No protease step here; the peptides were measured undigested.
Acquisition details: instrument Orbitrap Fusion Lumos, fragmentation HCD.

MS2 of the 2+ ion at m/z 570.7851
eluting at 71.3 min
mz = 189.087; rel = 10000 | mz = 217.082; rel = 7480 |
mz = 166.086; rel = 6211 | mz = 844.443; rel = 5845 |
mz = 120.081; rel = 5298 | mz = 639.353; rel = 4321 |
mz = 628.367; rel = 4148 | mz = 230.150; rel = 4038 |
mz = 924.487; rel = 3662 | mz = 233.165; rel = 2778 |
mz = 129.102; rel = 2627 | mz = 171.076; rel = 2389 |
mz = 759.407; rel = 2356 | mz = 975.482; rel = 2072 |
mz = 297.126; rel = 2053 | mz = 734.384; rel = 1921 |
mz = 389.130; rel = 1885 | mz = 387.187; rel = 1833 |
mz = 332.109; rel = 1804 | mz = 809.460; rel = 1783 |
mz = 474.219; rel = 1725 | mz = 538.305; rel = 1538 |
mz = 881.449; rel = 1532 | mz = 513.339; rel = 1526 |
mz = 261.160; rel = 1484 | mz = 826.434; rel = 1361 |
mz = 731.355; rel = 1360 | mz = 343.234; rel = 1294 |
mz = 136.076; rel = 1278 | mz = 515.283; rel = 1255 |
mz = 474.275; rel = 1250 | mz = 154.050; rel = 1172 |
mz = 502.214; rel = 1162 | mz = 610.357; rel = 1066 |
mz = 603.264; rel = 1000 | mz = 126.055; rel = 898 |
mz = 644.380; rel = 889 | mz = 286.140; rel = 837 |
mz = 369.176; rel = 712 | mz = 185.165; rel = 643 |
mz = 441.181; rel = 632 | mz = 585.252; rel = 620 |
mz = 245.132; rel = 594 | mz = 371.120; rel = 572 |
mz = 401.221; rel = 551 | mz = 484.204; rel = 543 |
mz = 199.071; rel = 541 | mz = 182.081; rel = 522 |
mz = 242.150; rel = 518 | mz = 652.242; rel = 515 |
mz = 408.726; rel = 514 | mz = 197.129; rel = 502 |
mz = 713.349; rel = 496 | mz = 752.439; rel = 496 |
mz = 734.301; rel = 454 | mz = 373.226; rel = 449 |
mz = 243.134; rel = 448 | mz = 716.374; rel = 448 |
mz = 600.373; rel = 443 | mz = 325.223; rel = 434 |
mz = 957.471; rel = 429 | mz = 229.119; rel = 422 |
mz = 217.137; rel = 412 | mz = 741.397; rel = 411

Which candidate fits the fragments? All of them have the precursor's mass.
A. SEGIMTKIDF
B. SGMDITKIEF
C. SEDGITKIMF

Answer C: SEDGITKIMF. The matched b and y ions number 5 for A, 2 for B and 15 for C.

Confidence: high, 99%
Annotation:
a2: 189.087
b2: 217.082
y1: 166.086
b8: 844.443
Imm-F: 120.081
y5: 639.353
TK internal: 230.150
y8: 924.487
b9: 975.482
y2: 297.126
b4: 389.130
DGIT internal: 387.187
b3: 332.109
y7: 809.460
a5: 474.219
y4: 538.305
b8-18: 826.434
b7: 731.355
ITK internal: 343.234
TKIM internal: 474.275
b5: 502.214
b6: 603.264
DGI internal: 286.140
b6-18: 585.252
IM internal: 245.132
b4-18: 371.120
b5-18: 484.204
b2-18: 199.071
b7-18: 713.349
y6: 752.439
KIM internal: 373.226
ITK-18 internal: 325.223
b9-18: 957.471
IM-28 internal: 217.137